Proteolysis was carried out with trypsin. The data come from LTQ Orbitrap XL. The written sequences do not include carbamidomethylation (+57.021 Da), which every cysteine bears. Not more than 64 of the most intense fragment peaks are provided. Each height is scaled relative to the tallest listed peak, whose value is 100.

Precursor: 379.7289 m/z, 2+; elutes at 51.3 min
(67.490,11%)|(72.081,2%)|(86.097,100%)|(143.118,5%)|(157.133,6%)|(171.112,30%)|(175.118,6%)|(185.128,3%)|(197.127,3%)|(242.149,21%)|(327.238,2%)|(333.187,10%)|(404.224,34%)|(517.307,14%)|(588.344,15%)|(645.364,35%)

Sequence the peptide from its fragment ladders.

The neutral mass is 757.443 Da for the 2+ precursor at m/z 379.7289.

y ions read from the C-terminal end; the starting point is water plus a proton (19.018):
y1 175.118: +156.100 = R
y3 333.187: +158.069 = a mass that would fit A + S, or G + T
y4 404.224: +71.037 = A
y5 517.307: +113.083 = L/I
y6 588.344: +71.037 = A
y7 645.364: +57.020 = G
From the last y ion to the whole peptide (MH+): 113.09 = L/I

From the N-terminus, the b series, with one proton (1.007) as its origin:
b2 171.112: +170.105 = a mass that would fit A + V, or G + L/I
b3 242.149: +71.037 = A

These singly charged ions give only part of the sequence: LGALA(158.069 Da)R. I and L are not distinguished.

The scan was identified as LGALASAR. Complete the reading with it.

158.069 Da is SA, whose residues add up to 158.069.
Calculated mass 757.445 Da; observed 757.443 Da.

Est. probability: 99%
Peak assignments:
86.097: imm. L/I
143.118: a2
157.133: int AL-CO
171.112: b2
175.118: y1
185.128: int AL
242.149: b3
333.187: y3
404.224: y4
517.307: y5
588.344: y6
645.364: y7